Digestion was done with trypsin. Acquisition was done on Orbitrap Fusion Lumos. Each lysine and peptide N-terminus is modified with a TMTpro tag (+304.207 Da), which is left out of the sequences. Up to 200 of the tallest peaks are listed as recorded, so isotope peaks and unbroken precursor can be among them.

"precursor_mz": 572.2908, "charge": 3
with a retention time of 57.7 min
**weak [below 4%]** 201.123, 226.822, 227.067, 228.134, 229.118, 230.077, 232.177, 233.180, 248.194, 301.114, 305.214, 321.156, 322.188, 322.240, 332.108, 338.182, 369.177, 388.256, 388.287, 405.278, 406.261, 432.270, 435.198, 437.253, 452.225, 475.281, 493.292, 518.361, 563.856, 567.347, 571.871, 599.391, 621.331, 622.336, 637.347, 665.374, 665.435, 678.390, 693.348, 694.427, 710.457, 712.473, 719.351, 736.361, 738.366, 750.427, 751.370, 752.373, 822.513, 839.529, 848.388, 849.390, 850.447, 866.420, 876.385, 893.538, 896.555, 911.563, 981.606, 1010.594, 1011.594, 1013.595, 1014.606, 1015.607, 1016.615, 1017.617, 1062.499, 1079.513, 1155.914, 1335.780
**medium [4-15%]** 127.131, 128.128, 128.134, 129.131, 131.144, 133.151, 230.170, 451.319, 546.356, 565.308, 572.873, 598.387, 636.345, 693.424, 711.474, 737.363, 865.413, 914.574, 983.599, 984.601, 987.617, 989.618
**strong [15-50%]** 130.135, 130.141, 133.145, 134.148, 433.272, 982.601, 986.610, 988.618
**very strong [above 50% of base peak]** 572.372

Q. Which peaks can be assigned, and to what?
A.
- 338.182: y2 +YR
- 452.225: y3 +N
- 565.308: y4 +L
- 636.345: y5 +A
- 751.370: y6 +D
- 865.413: y7 +N
- 406.261: b1 +T
- 493.292: b2 +S
- 622.336: b3 +E
- 737.363: b4 +D
- 850.447: b5 +I
- 1079.513: b7 +ND
- 321.156: y2-NH3
- 435.198: y3-NH3
- 848.388: y7-NH3
- 475.281: b2-H2O
- 719.351: b4-H2O
- 301.114: int NDA
- 332.108: int SED
- 305.214: intact tag
- 127.131: reporter
- 128.128: reporter
- 128.134: reporter
- 129.131: reporter
- 130.135: reporter
- 130.141: reporter
- 131.144: reporter
- 133.145: reporter
- 133.151: reporter
- 134.148: reporter
- 637.347: y5 iso1
- 738.366: b4 iso1
- 752.373: y6 iso1
- 849.390: y7-NH3 iso1
- 866.420: y7 iso1

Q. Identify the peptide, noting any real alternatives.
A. TSEDINDALNYR
Confidence: 99%

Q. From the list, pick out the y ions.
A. y2, y3, y4, y5, y6 and y7.